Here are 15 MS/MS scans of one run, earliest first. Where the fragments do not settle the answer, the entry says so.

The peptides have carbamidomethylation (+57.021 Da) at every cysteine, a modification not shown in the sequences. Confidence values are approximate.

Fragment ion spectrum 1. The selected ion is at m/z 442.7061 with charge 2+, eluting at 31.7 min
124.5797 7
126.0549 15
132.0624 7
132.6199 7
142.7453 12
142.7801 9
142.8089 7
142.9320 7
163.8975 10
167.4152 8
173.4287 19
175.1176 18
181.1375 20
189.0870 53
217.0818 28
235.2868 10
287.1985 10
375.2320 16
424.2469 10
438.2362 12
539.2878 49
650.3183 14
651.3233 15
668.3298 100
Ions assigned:
181.14  y1+
189.09  a2+
217.08  b2+
438.24  y3+
539.29  y4+
650.32  y5-H2O+
668.33  y5+
Sequences that fit: {"SEETQER[Label:13C(6)]": 0.99}
Matched intensity: 60%
Protein: Eukaryotic translation initiation factor 4B (EIF4B, P23588)
Residues: 409-415

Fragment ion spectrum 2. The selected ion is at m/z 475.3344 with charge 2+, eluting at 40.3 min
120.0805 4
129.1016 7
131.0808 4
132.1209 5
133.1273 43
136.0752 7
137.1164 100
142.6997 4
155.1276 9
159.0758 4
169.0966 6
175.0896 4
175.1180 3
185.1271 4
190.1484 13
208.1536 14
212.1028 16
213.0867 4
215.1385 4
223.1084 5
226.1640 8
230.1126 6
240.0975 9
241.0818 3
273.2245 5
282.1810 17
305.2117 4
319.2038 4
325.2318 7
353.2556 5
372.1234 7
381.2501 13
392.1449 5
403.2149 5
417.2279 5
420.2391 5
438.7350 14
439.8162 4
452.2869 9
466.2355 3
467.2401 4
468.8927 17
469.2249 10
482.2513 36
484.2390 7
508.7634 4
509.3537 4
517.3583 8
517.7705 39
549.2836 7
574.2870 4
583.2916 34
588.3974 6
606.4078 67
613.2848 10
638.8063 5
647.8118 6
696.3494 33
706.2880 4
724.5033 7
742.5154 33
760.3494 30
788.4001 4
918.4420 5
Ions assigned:
137.12  y1-H2O+
155.13  y1+
208.15  b2+
226.16  y2+
325.23  y3+
439.82  y8++
509.35  y5+
606.41  y6+
724.50  b7+
742.52  y7+
Sequences that fit: {"AK[Label:13C(6)15N(2)]K[Label:13C(6)15N(2)]PALVAK[Label:13C(6)15N(2)]": 0.99}
Matched intensity: 32%

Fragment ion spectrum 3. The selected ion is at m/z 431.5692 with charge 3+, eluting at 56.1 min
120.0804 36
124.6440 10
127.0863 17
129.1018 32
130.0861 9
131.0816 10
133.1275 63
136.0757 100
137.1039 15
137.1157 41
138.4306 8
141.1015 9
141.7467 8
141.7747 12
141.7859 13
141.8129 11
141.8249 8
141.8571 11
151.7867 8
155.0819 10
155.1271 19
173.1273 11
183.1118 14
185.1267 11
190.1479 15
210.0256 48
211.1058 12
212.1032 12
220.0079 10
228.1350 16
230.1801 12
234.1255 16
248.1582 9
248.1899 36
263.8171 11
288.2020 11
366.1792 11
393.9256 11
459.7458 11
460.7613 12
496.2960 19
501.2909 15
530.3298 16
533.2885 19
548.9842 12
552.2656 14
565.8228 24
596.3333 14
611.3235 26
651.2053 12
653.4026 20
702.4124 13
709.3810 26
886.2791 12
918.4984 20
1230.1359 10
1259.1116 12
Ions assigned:
120.08  immonium F
137.12  y1-H2O+
155.13  y1+
211.11  b2-NH3+
228.14  b2+
459.75  y8++
496.30  y4+
533.29  y9++
611.32  y5+
918.50  y8+
Sequences that fit: {"LNFGNK[Label:13C(6)15N(2)]DQNVK[Label:13C(6)15N(2)]": 0.99}
Matched intensity: 21%
Protein: Arginine/serine-rich coiled-coil protein 2 (RSRC2, Q7L4I2)
Residues: 357-367

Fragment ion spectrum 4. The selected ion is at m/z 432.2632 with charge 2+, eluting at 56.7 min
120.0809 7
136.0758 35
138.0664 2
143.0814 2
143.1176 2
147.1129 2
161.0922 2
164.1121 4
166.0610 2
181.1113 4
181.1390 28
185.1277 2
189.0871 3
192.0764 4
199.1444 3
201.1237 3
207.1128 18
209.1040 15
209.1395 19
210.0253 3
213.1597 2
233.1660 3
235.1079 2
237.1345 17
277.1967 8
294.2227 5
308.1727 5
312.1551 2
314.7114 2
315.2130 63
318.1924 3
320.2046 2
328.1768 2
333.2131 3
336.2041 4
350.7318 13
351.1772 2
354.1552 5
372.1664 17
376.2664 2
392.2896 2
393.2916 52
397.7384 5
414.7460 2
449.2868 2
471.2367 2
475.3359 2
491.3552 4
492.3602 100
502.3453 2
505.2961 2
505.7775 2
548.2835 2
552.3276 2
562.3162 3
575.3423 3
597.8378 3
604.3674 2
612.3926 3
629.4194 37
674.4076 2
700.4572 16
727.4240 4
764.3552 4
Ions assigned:
136.08  immonium Y
164.11  y1-NH3+
181.14  y1+
199.14  internal-VV
207.11  a2+
209.10  internal-AH
209.14  internal-HV-CO
213.16  internal-VL
235.11  b2+
237.13  internal-HV
277.20  y2-NH3+
294.22  y2+
308.17  internal-AHV
315.21  y5++
336.20  internal-HVV
350.73  y6++
354.16  b3-H2O+
372.17  b3+
376.27  y3-NH3+
393.29  y3+
449.29  internal-HVVL
471.24  b4+
475.34  y4-NH3+
492.36  y4+
612.39  y5-NH3+
629.42  y5+
700.46  y6+
Sequences that fit: {"YAHVVLR[Label:13C(6)]": 0.99}
Matched intensity: 83%
Protein: Small ribosomal subunit protein uS13 (RPS18, P62269)
Residues: 40-46

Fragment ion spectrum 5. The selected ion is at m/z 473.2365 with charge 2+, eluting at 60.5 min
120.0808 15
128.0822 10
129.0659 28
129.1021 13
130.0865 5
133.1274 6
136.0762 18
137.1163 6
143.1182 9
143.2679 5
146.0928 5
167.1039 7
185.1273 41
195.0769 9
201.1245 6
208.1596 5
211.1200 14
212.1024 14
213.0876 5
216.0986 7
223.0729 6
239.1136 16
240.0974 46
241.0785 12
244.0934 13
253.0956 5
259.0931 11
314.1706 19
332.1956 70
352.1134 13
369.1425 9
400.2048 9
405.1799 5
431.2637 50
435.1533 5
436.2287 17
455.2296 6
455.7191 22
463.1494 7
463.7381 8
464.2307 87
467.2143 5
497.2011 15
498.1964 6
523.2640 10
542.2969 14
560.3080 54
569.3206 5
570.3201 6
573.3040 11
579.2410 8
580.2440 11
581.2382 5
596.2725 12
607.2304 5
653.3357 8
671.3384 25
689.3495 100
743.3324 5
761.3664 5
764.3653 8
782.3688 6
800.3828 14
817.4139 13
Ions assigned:
120.08  immonium F
185.13  y1+
239.11  b2-H2O+
240.10  b2-NH3+
259.09  internal-EE
332.20  y2+
369.14  b3-NH3+
400.20  y6-H2O++
431.26  y3+
464.23  precursor-H2O++
497.20  b4-H2O+
542.30  y4-H2O+
560.31  y4+
596.27  b5-H2O+
671.34  y5-H2O+
689.35  y5+
743.33  b6-H2O+
800.38  y6-NH3+
817.41  y6+
Sequences that fit: {"QQEEVFR[Label:13C(6)15N(4)]": 0.99}
Matched intensity: 60%
Protein: Arginine/serine-rich coiled-coil protein 2 (RSRC2, Q7L4I2)
Residues: 395-401

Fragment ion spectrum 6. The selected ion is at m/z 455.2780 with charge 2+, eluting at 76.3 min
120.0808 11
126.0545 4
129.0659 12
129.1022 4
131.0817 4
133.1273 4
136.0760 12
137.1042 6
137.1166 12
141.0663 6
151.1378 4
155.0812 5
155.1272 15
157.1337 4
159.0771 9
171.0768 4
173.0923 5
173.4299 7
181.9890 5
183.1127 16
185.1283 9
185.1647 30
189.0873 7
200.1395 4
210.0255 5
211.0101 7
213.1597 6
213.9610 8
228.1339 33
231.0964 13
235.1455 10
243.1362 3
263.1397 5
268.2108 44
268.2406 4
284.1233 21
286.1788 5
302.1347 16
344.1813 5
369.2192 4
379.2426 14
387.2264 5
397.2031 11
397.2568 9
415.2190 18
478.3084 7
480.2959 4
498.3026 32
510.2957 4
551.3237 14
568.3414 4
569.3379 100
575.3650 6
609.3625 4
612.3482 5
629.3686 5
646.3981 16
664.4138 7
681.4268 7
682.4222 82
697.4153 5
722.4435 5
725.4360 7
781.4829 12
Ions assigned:
129.07  b2+
137.12  y1-H2O+
155.08  internal-AT-H2O
155.13  y1+
157.13  internal-IA-CO
173.09  internal-AT
185.13  internal-IA
185.16  internal-VI-CO
200.14  a3+
213.16  internal-VI
228.13  b3+
231.10  internal-TE
243.14  internal-EL
268.21  y2+
284.12  internal-ATE-H2O
302.13  internal-ATE
344.18  internal-TEL
379.24  y3-H2O+
397.26  y3+
415.22  internal-IATE
480.30  y4-H2O+
498.30  y4+
551.32  y5-H2O+
569.34  y5+
664.41  y6-H2O+
682.42  y6+
781.48  y7+
Sequences that fit: {"GAVIATELK[Label:13C(6)15N(2)]": 0.99}
Matched intensity: 69%
Protein: Eukaryotic translation initiation factor 3 subunit D (EIF3D, O15371)
Residues: 418-426

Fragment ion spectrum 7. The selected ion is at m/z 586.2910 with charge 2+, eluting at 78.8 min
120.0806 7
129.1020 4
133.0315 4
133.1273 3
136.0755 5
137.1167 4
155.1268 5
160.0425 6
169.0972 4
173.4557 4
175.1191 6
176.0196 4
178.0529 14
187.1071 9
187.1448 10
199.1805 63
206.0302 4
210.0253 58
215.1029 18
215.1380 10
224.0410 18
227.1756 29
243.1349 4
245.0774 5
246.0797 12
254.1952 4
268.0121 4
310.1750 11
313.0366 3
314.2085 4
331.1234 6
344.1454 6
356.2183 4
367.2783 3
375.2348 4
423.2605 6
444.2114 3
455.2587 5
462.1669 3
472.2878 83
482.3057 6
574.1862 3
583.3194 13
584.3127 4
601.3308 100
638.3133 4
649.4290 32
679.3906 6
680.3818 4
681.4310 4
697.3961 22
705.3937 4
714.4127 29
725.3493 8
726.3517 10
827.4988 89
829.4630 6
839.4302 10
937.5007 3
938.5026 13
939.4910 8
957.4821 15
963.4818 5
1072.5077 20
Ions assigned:
137.12  y1-H2O+
155.13  y1+
187.11  a2+
215.10  b2+
254.20  y2+
344.15  b3+
367.28  y3+
482.31  y4+
679.39  y6-H2O+
697.40  y6+
957.48  y8+
1072.51  y9+
Sequences that fit: {"VDEMSQDIVK[Label:13C(6)15N(2)]": 0.90}
Matched intensity: 14%
Protein: Eukaryotic translation initiation factor 3 subunit H (EIF3H, O15372)
Residues: 250-259

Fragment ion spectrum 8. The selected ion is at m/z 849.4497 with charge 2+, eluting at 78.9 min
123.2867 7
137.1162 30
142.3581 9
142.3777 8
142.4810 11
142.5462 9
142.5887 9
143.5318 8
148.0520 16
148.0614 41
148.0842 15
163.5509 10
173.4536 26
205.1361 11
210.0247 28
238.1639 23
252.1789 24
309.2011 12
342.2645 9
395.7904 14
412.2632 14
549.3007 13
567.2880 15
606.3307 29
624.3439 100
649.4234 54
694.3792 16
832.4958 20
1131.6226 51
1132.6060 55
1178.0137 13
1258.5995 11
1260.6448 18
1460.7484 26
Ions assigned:
137.12  y1-H2O+
238.16  b2+
252.18  y2+
309.20  b3+
567.29  b5+
606.33  y6+
832.50  y8+
1131.62  y11+
1260.64  y12+
1460.75  y14+
Sequences that fit: {"TK[Label:13C(6)15N(2)]AEEPSDLIGPEAPK[Label:13C(6)15N(2)]": 0.90}
Matched intensity: 33%
Protein: NF-kappa-B-activating protein (NKAP, Q8N5F7)
Residues: 282-297

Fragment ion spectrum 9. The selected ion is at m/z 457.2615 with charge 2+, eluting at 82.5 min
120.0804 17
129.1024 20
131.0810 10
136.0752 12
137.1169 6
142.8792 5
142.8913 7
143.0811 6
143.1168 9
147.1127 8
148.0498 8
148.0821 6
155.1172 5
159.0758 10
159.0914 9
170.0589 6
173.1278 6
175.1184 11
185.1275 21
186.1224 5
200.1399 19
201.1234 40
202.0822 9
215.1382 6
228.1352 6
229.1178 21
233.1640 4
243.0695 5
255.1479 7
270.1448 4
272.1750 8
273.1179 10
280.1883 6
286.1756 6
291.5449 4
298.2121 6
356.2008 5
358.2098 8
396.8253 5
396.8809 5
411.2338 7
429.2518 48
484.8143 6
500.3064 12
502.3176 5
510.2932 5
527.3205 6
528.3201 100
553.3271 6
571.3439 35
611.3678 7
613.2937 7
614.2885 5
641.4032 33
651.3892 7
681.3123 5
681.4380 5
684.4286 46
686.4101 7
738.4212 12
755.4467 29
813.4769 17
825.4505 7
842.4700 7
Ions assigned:
131.08  a2+
159.08  b2+
185.13  y1+
273.12  b3+
298.21  y2+
429.25  y3+
528.32  y4+
641.40  y5+
738.42  y6-NH3+
755.45  y6+
825.45  y7-NH3+
842.47  y7+
Sequences that fit: {"ASNIVMLR[Label:13C(6)15N(4)]": 0.99}
Matched intensity: 37%
Protein: RNA-binding protein 10 (RBM10, P98175)
Residues: 127-134

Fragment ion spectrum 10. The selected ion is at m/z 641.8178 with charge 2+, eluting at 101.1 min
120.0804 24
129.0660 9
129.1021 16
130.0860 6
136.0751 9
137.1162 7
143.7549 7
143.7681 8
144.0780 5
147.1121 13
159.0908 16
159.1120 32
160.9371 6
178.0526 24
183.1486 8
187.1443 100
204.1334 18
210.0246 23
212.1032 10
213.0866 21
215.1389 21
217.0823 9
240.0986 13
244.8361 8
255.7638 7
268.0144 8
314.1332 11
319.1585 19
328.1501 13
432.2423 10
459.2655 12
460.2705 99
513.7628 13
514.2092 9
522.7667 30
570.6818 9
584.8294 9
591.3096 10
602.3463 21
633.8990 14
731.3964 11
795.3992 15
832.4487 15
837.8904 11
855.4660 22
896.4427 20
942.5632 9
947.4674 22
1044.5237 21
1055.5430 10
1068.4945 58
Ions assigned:
120.08  immonium F
187.14  a2+
215.14  b2+
460.27  y4+
591.31  y5+
795.40  y7+
896.44  y8+
1068.49  y10+
Sequences that fit: {"TLGDTGFMPPDK[Label:2H(4)]": 0.85, "something unlisted": 0.15}
Matched intensity: 38%
Protein: Serine/threonine-protein phosphatase PGAM5, mitochondrial (PGAM5, Q96HS1)
Residues: 274-285

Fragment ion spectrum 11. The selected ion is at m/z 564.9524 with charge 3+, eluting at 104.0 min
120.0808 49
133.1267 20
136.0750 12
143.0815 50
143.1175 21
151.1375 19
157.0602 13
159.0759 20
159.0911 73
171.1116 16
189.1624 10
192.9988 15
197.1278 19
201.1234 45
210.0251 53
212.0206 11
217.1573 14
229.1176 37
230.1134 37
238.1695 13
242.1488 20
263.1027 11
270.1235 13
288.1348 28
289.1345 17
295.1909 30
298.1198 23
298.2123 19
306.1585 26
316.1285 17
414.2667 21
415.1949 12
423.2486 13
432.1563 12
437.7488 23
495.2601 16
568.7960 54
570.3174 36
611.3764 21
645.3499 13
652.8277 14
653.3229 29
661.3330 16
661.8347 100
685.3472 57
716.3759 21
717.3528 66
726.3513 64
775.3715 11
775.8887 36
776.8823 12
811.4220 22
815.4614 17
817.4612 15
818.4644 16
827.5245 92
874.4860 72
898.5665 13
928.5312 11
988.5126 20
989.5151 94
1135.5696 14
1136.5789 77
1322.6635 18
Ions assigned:
120.08  immonium F
133.13  y1-H2O+
143.08  b2+
143.12  internal-AV-CO
151.14  y1+
159.09  immonium W
171.11  internal-AV
201.12  internal-VE-CO
229.12  internal-VE
238.17  y2+
242.15  b3+
263.10  internal-FD
288.13  internal-EW-CO
295.19  y3+
298.12  internal-EW-H2O
316.13  internal-EW
415.19  internal-VEW
423.25  y4+
437.75  y8++
495.26  y9++
568.80  y10++
570.32  y5+
652.83  y11-H2O++
653.32  y11-NH3++
661.83  y11++
685.35  y6+
717.35  y12-H2O++
726.35  y12++
775.89  y13++
817.46  y7+
818.46  y7+ isotope
874.49  y8+
989.52  y9+
1136.58  y10+
1322.66  y11+
Sequences that fit: {"AAVEWFDGK[Label:2H(4)]DFQGSK[Label:2H(4)]": 0.99}
Matched intensity: 68%
Protein: RNA-binding protein EWS (EWSR1, Q01844)
Residues: 425-439

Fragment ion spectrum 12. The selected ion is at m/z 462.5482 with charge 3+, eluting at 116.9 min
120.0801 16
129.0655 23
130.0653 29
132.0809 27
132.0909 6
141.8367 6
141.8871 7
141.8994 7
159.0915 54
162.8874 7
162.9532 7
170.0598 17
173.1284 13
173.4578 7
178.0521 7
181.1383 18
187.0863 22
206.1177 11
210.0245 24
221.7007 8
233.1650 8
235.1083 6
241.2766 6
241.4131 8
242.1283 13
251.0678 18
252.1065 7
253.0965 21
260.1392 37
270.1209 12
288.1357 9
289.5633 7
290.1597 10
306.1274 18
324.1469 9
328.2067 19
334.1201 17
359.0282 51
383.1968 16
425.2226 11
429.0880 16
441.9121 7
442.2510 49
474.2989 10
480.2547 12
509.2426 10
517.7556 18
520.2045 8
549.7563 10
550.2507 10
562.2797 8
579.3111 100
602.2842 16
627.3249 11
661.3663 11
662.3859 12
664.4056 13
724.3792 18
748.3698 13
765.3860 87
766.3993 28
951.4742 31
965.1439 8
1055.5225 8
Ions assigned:
120.08  immonium F
159.09  immonium W
181.14  y1+
260.14  a2+
270.12  b2-H2O+
288.14  b2+
290.16  y4++
306.13  internal-WM[Oxidation]-CO
324.15  internal-WH
328.21  y2+
334.12  internal-WM[Oxidation]
383.20  y5++
425.22  y3-NH3+
442.25  y3+
517.76  y7-CH4SO++
520.20  internal-WM[Oxidation]W
549.76  y7++
562.28  y4-NH3+
579.31  y4+
748.37  y5-NH3+
765.39  y5+
951.47  y6+
Sequences that fit: {"TWM[Oxidation]WWHNFR[Label:13C(6)]": 0.95}
Matched intensity: 50%
Protein: Protein arginine N-methyltransferase 5 (PRMT5, O14744)
Residues: 185-193

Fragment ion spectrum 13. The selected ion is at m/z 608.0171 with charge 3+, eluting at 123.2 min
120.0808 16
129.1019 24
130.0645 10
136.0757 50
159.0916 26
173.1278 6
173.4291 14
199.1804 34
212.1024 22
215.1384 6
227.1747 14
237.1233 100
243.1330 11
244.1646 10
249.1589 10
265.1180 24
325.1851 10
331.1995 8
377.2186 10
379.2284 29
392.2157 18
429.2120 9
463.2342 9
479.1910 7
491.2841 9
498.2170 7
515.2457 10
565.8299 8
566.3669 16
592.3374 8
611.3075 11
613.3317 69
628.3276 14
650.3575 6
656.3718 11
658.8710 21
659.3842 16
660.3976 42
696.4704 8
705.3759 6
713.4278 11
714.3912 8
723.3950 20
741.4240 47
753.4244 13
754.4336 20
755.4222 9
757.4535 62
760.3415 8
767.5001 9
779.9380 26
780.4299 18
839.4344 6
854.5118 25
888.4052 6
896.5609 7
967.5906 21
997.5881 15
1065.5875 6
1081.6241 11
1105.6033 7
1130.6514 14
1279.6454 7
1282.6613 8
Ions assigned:
199.18  a2+
212.10  internal-PGG
227.17  b2+
325.19  internal-NIP
379.23  y9++
611.31  b6-NH3+
628.33  b6+
660.40  y8+
723.40  b7-H2O+
741.42  b7+
757.45  y9+
1065.59  b10+
1081.62  y12+
Sequences that fit: {"ILSAENIPNLPPGGGLAGK[Label:2H(4)]": 0.80, "something unlisted": 0.20}

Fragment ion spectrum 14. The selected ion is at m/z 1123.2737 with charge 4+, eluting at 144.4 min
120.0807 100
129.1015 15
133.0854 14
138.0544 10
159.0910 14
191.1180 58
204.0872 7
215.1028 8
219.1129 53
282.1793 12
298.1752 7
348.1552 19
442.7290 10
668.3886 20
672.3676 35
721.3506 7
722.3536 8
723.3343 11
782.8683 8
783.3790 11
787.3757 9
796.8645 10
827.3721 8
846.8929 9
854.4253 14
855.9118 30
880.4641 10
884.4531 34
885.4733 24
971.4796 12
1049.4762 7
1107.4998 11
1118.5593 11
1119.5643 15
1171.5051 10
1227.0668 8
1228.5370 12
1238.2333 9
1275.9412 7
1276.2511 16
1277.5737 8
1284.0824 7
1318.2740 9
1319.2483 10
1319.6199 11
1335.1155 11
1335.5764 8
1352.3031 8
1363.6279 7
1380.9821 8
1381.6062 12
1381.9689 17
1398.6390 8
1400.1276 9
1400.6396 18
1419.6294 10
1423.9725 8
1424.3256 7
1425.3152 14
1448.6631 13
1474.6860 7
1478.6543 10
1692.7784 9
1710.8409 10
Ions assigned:
120.08  immonium F
191.12  a2+
219.11  b2+
282.18  y2+
348.16  b3+
442.73  y8++
672.37  y6+
723.33  b13++
796.86  b14++
846.89  y15-H2O++
855.91  y15++
884.45  y8+
971.48  y9+
1049.48  y18++
1107.50  b10+
1118.56  y10+
1119.56  y10+ isotope
1171.51  y20++
1238.23  y32+++
1275.94  y33+++
1381.61  y36+++
1400.13  y24++
1400.64  y24++ isotope
1692.78  y15-H2O+
1710.84  y15+
Sequences that fit: {"FAESTEISELSHNFVMVNLEDEEEPK[Label:13C(6)15N(2)]DEDFSPDGGYIPR[Label:13C(6)15N(4)]": 0.90}
Matched intensity: 56%
Protein: Thioredoxin domain-containing protein 12 (TXNDC12, O95881)
Residues: 76-114

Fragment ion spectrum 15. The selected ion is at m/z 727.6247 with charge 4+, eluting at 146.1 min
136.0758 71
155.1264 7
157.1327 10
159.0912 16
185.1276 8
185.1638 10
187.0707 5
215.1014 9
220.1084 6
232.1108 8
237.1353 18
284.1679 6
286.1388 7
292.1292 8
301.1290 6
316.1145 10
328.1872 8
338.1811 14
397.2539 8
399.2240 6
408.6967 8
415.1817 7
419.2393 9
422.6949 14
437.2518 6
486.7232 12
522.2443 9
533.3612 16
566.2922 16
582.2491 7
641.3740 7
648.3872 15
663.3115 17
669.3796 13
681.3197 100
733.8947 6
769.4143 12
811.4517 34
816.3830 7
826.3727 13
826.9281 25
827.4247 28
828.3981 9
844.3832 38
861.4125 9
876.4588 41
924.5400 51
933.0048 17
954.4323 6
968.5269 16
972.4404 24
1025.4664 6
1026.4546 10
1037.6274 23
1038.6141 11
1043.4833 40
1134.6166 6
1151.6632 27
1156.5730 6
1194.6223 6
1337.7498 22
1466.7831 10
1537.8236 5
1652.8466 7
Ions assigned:
136.08  immonium Y
155.13  y1+
157.13  internal-AI-CO
159.09  immonium W
185.13  internal-AI
187.07  internal-DA
215.10  internal-VD
237.14  b2+
284.17  y2+
286.14  internal-VDA
292.13  internal-YQ
301.13  internal-WN
316.11  internal-DAE
328.19  internal-IVD
338.18  b3+
397.25  y3+
399.22  internal-AIVD
415.18  internal-VDAE
419.24  b4-H2O+
422.69  b7++
437.25  b4+
486.72  b8++
522.24  b9++
533.36  y4+
566.29  b5+
648.39  y5+
663.31  b6-H2O+
669.38  y10++
681.32  b6+
733.89  y11++
769.41  y12++
811.45  y6+
816.38  a7+
826.37  b7-H2O+
826.93  y13++
827.42  y13++ isotope
844.38  b7+
876.46  y14++
924.54  y7+
933.00  y15++
954.43  b8-H2O+
968.53  y16++
972.44  b8+
1025.47  b9-H2O+
1026.45  b9-NH3+
1037.63  y8+
1043.48  b9+
1151.66  y9+
1156.57  b10+
1337.75  y10+
1466.78  y11+
1537.82  y12+
1652.85  y13+
Sequences that fit: {"VHTVEDYQAIVDAEWNILYDK[Label:13C(6)15N(2)]LEK[Label:13C(6)15N(2)]": 0.98}
Matched intensity: 92%
Protein: T-complex protein 1 subunit eta (CCT7, Q99832)
Residues: 257-280

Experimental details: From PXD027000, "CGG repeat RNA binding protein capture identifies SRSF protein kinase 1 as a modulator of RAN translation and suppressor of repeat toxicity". The sample is from Homo sapiens. The study captures proteins bound to CGG repeat RNA inside cells to find regulators of repeat-associated non-AUG (RAN) translation in FXTAS. HEK293T cells were SILAC-labelled, with light cells expressing a PP7-tagged AUG-nLuc control RNA, medium cells a CGG100 repeat RNA and heavy cells a GGGGCC70 repeat RNA. Tagged RNAs were pulled down via FLAG-tagged PP7 coat protein under basal conditions or after thapsigargin-induced stress, in two independent experiments. Sample conditions: strain: HEK293T; material: cells; extract: FLAG pull-down of PP7-tagged RNA. The digesting enzyme was trypsin. Spectra were acquired by HCD fragmentation; the instrument was Orbitrap Fusion.